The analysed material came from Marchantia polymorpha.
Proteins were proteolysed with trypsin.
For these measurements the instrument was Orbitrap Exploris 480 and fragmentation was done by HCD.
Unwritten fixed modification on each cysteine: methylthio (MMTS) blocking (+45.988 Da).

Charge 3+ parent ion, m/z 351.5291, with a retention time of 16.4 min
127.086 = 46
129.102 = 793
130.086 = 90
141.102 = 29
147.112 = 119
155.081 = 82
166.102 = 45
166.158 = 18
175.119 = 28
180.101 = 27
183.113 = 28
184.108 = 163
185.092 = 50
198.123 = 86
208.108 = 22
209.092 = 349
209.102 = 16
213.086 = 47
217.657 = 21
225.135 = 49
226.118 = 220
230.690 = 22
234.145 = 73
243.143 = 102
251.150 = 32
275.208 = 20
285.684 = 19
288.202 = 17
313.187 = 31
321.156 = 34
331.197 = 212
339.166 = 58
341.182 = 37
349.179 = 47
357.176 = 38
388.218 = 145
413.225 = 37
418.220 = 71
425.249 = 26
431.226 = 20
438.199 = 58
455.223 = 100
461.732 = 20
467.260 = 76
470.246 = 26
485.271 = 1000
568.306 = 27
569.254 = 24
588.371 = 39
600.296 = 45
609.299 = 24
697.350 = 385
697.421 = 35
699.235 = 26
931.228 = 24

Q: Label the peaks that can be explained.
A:
m/z 127.09: internal PG-28
m/z 129.10: y1-18
m/z 130.09: y1-17
m/z 147.11: y1
m/z 155.08: internal PG
m/z 166.10: y3^2
m/z 185.09: internal PS
m/z 213.09: internal PD
m/z 234.15: y2
m/z 243.14: y5^2
m/z 313.19: y3-18
m/z 331.20: y3
m/z 339.17: internal PGPS
m/z 341.18: internal KPD
m/z 349.18: y7^2
m/z 388.22: y4
m/z 413.23: y8^2
m/z 455.22: internal NKPD
m/z 461.73: y9-17^2
m/z 467.26: y5-18
m/z 470.25: y9^2
m/z 485.27: y5
m/z 568.31: b5
m/z 600.30: y6
m/z 697.35: y7

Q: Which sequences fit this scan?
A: INKPDPGPSK
Certainty: almost certain, 99%

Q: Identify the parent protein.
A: Uncharacterized protein (AXG93_2997s1090, A0A176VSB4), residues 195 to 204.